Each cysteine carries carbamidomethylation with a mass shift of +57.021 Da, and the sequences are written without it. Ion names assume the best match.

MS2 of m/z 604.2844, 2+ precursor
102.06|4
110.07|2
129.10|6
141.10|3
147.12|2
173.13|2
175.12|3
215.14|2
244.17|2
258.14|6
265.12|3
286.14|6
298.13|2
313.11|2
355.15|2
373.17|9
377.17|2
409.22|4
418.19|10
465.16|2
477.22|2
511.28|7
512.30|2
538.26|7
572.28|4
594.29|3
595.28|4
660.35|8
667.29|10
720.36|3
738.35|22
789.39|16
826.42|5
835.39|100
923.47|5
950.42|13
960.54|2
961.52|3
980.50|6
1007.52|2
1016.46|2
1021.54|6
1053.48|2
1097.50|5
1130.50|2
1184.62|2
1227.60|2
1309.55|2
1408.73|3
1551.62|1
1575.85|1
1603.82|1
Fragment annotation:
m/z 409.22: y3
m/z 538.26: y4
m/z 667.29: y5
m/z 738.35: y6
m/z 835.39: y7
m/z 418.19: y7^2+
m/z 950.42: y8
m/z 258.14: b3
m/z 373.17: b4
m/z 595.28: precursor-H2O^2+
m/z 286.14: GLD internal
Matches:
- SGLDPAEEYAR (0.99)
PTMs: none
Formula: C51H78N14O20
Monoisotopic mass: 1206.5517 Da
Intensity explained: 56%
Backbone bonds with an ion: 6 of 10

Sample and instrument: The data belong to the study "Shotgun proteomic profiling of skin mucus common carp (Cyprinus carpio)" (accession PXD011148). Species of origin: Cyprinus carpio. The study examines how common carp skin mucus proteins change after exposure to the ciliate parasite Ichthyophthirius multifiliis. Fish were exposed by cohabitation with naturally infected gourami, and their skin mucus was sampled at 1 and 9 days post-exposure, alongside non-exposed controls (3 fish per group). Conditions of this sample: material: skin mucus; treatment: Ichthyophthirius multifiliis exposure by cohabitation; time: 9 days post-exposure; group: exposed 9 days. The proteins had been digested by trypsin. Data acquired on TripleTOF 5600.